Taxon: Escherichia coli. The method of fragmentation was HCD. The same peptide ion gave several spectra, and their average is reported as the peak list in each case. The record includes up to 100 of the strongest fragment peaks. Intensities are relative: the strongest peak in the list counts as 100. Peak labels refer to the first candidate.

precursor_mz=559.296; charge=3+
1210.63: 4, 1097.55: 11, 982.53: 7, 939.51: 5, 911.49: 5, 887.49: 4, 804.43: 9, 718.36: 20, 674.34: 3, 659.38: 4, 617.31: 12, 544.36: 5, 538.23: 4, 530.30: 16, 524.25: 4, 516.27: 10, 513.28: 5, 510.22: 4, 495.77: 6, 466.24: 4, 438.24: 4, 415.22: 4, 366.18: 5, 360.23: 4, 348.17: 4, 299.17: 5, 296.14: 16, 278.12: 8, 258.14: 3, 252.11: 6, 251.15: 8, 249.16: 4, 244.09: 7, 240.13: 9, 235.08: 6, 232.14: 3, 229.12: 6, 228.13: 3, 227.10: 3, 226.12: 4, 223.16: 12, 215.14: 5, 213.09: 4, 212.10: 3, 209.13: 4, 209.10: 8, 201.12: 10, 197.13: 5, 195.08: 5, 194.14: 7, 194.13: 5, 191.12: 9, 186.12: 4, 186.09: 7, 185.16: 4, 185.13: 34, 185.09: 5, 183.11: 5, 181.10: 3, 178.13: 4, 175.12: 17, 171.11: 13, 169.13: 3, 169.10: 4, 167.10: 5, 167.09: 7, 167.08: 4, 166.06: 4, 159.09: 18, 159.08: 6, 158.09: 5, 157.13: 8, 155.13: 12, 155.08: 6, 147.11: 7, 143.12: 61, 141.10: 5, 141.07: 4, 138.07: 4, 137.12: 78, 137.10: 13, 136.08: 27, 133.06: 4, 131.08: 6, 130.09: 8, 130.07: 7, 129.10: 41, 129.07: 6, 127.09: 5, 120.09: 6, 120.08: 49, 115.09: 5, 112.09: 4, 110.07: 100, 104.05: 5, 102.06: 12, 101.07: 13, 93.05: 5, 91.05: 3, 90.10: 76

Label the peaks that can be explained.
y1 185.13
y3 415.22
y4 516.27
y5 617.31
y6 718.36
y8 911.49
y9 982.53
y10 1097.55
y11 1210.63
b2 171.11
b3 258.14
b5 466.24
b3-H2O 240.13
a2 143.12
a5 438.24
int. DAG 244.09
int. SAH-H2O 278.12
int. SAH 296.14
int. HID 366.18
immonium E 102.06
immonium H 110.07

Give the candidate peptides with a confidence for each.
GISAHIDAGK(+8.01)TTTTER(+10.01) 99%

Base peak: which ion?
mz=110.07; ion=immonium H; description=the immonium ion of histidine

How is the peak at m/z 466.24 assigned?
The signal at m/z 466.24 is annotated b5: the first 5 residues (GISAH), charge 1+.

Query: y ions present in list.
y1, y3, y4, y5, y6, y8, y9, y10 and y11.